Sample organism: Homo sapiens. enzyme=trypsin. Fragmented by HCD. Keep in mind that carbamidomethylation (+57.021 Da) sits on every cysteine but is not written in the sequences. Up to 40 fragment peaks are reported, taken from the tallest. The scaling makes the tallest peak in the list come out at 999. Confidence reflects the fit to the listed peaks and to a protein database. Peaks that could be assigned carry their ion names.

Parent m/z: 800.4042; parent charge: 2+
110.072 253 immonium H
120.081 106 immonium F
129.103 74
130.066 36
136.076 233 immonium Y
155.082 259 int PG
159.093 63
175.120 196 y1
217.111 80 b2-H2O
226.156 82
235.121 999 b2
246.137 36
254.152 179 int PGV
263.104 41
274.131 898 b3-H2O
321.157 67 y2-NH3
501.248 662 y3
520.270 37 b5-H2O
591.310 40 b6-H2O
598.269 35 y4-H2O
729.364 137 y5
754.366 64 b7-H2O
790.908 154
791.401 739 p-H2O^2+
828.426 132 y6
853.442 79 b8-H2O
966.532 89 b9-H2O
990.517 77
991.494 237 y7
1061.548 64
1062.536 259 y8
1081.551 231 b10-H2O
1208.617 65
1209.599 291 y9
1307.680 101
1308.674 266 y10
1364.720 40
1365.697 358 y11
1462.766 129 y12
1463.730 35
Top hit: HPGVFAYVLN[Deamidated]YYR 0.99
Modifications: deamidation on N10
Molecular formula: C78H106N18O19
Calculated mass: 1598.7882 Da
Mass error: +3.6 ppm
Bond coverage: 10 of 12
Residues whose order the peaks leave open: L9-N10